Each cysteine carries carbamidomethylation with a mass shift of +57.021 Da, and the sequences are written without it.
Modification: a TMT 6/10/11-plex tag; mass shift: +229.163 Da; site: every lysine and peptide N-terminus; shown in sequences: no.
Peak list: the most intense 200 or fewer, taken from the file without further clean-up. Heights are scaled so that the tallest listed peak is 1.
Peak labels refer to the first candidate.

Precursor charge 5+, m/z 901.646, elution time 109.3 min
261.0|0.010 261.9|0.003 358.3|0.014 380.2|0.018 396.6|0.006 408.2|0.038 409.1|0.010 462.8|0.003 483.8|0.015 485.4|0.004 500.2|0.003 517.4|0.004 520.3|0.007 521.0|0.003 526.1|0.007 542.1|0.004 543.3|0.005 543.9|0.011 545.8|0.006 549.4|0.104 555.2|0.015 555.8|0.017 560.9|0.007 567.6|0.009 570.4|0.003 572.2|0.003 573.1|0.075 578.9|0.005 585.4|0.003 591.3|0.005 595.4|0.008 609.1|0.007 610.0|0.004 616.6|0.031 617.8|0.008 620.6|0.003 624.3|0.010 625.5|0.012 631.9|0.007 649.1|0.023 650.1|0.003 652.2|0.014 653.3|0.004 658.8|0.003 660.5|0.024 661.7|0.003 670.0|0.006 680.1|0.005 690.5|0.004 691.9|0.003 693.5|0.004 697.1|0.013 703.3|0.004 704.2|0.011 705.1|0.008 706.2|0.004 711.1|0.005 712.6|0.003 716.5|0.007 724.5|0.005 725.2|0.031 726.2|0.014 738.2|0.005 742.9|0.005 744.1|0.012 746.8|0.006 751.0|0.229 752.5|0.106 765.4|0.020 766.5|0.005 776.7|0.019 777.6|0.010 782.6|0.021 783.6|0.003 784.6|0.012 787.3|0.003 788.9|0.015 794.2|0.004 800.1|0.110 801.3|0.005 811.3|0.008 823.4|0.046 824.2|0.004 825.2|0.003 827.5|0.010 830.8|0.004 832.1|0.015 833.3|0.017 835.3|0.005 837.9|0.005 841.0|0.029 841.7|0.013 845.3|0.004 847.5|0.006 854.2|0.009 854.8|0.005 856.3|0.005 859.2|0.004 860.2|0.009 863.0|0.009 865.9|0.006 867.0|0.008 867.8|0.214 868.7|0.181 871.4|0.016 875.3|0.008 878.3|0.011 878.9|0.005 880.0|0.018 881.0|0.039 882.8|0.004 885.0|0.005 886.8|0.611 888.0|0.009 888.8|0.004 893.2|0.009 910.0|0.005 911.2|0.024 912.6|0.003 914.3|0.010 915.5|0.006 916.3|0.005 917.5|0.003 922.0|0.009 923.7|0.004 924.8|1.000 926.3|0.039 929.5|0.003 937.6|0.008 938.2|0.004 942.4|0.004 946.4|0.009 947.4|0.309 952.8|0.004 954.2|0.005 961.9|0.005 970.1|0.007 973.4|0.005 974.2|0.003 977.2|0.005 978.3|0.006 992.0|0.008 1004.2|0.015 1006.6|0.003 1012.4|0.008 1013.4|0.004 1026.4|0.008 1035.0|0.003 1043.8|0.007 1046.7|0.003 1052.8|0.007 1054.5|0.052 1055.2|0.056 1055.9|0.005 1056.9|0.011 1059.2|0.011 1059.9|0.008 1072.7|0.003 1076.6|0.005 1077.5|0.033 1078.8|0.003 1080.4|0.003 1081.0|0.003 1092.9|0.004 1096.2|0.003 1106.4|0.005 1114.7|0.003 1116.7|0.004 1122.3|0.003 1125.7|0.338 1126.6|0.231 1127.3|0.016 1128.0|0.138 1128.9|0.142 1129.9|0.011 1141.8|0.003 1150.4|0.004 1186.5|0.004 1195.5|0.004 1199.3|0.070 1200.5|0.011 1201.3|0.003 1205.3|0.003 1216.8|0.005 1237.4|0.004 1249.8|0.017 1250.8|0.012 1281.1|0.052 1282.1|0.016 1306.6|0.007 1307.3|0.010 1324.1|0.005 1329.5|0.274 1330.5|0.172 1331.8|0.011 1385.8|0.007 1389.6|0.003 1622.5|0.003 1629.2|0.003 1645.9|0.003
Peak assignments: 841.0 y13++, 947.4 y15++, 1077.5 y17++, 1125.7 y18++, 751.0 y18+++, 1199.3 y19++, 800.1 y19+++, 1281.1 y20++, 1329.5 y21++, 886.8 y21+++, 660.5 b10++, 725.2 b11++, 867.8 b14++, 1054.5 b17++, 1128.0 b18++, 573.1 b3-H2O+, 924.8 b15++ or y7+
Candidate: NSCISGERGEEQSAIPYFPFIPDQPFRVEILCEHPR 90%
Modifications: only the fixed ones | Chemical formula: C197[13C]4H304N53[15N]O60S2 | Calculated monoisotopic mass: 4503.1943 Da | Intensity explained: 60% | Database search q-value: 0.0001 | Organism: Mus musculus | Order taken from the database: N1-E10, Q12-A14, F20-I21, P22-D23, Q24-R36

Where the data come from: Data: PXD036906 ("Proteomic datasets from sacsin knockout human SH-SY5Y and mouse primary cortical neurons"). The sample was sourced from Mus musculus. The proteins had been digested by trypsin. Which fragmentation method? CID. Fragment m/z values are accurate only to about 0.5.